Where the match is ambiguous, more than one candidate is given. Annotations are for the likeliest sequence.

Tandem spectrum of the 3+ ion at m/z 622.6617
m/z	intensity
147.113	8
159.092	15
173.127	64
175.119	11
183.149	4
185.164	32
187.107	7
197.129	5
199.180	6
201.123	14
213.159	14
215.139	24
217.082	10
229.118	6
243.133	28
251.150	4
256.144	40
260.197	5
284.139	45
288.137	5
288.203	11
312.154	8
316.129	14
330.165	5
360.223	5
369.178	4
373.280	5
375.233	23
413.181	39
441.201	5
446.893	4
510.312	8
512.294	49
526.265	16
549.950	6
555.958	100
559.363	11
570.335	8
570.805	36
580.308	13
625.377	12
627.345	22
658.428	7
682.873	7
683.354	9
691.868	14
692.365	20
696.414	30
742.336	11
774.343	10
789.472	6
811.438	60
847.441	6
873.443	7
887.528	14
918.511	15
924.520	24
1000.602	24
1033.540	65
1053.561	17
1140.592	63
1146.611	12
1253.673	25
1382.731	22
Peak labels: 159.092 -> imm(W), 173.127 -> a2, 175.119 -> y1, 201.123 -> b2, 215.139 -> internal-EI-CO, 217.082 -> internal-SE, 229.118 -> internal-ID, 243.133 -> internal-EI, 251.150 -> internal-IH, 256.144 -> internal-PW-CO, 284.139 -> internal-PW, 288.203 -> y2, 312.154 -> internal-EIS-H2O, 316.129 -> internal-WE, 330.165 -> internal-EIS, 375.233 -> y3, 413.181 -> internal-PWE, 512.294 -> y4, 526.265 -> internal-LPWE, 555.958 -> y14³⁺, 570.805 -> y10²⁺, 625.377 -> y5, 627.345 -> y11²⁺, 682.873 -> y12-H2O²⁺, 683.354 -> y12-NH3²⁺, 691.868 -> y12²⁺, 692.365 -> y12²⁺ M+1, 696.414 -> y6, 742.336 -> internal-PWEISE, 811.438 -> y7, 924.520 -> y8, 1053.561 -> y9, 1140.592 -> y10, 1253.673 -> y11, 1382.731 -> y12
Peptide call: SLPWEISEIDAIHSLR
Posterior probability: 99%
PTMs: none | Molecular formula: C84H132N22O26 | Share of listed intensity explained: 74% | Bond coverage: 13 of 15
Looks chimeric with: VLDEMVWLIK (2+, m/z 623.35): 147.113 -> y1, 213.159 -> b2, 260.197 -> y2, 373.280 -> y3, 559.363 -> y4, 658.428 -> y5, 789.472 -> y6, 918.511 -> y7, 1033.540 -> y8

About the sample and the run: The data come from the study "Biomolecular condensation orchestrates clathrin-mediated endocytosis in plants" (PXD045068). The sample originates from Arabidopsis thaliana. Conditions of this sample: strain: PSB-D; material: cell suspension culture. The protease here was trypsin. Acquired on Q Exactive.